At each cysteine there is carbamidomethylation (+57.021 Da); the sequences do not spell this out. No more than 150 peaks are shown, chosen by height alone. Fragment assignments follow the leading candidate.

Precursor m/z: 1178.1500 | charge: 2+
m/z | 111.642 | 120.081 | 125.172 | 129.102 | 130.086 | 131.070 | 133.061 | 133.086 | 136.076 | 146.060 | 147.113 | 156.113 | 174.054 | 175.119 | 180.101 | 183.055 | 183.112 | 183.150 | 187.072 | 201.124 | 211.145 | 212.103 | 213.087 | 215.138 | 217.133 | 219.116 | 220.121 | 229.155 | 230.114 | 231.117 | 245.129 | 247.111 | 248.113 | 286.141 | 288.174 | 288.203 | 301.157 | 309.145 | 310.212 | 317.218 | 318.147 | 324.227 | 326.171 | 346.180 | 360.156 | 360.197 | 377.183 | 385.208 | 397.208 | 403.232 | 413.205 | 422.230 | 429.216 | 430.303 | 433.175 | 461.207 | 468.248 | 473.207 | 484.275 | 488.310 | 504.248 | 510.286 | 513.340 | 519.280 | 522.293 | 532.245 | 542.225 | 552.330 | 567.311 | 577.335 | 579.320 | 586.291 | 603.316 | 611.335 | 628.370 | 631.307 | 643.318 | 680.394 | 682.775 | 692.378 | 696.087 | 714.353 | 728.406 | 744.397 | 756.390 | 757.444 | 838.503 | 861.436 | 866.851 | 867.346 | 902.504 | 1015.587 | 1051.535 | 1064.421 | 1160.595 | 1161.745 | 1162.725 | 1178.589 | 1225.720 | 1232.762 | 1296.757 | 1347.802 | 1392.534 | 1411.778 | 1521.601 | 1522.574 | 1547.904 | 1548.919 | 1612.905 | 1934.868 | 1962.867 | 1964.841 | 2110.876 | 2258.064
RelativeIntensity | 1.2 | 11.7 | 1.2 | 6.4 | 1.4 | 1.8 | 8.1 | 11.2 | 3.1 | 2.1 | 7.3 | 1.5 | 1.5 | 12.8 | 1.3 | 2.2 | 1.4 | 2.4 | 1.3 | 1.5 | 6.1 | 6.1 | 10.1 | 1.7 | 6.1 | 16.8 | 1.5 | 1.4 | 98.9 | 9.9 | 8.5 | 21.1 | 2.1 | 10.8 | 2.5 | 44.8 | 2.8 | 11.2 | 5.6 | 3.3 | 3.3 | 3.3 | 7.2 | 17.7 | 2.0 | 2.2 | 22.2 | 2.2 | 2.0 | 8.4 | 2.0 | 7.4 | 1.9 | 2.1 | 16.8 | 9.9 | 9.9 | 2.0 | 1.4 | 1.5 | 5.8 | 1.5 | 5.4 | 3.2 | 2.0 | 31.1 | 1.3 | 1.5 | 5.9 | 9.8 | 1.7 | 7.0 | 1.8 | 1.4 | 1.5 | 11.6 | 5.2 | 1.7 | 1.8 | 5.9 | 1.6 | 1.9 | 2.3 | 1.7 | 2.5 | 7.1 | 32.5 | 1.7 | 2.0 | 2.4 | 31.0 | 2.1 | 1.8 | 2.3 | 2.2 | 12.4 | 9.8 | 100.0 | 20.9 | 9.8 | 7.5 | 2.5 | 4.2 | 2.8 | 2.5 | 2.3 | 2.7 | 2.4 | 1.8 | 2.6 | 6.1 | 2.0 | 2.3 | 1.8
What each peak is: 147.113 y1, 317.218 y3, 430.303 y4, 577.335 y5, 902.504 y8, 1015.587 y9, 1225.720 y11, 1296.757 y12, 1411.778 y13, 247.111 b2, 346.180 b3, 461.207 b4, 532.245 b5, 631.307 b6, 744.397 b7, 129.102 y1-18, 130.086 y1-17, 513.340 y5-64, 628.370 y6-64, 838.503 y8-64, 1232.762 y12-64, 1547.904 y15-64, 183.112 b2-64, 397.208 b4-64, 468.248 b5-64, 567.311 b6-64, 680.394 b7-64, 219.116 a2, 504.248 a5, 603.316 a6, 286.141 internal VDA, 318.147 internal M(ox)IG, 324.227 internal PLL, 326.171 internal PLD, 385.208 internal VVDA, 433.175 internal DM(ox)IG, 473.207 internal PLDM(ox), 586.291 internal PLDM(ox)I, 220.121 a2 M+1, 248.113 b2 M+1, 1548.919 y15-64 M+1
Candidates, best first:
- M(ox)VVDAVLSLDAPLLPLDM(ox)IGIK (99%)
Mods: oxidation on M1 and oxidation on M18
Theoretical neutral mass: 2354.2841 Da
Precursor error: +0.6 ppm
Cleavages seen: 15 of 21
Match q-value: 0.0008
Measured neutral mass: 2354.285 Da
Order taken from the database: M1-V2, S8-L9, P12-L13, P15-D17, G20-I21

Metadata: The study's record names Spodoptera frugiperda and Trichoplusia ni. Sample details: strain: Sf21; material: cells; extract: tryptic peptides, high pH reversed-phase prefractionated; method: MaxQuant Andromeda peak list, HCD FTMS. The protein sample was treated with trypsin for digestion. Note that fragments of known charge are reported as if singly charged.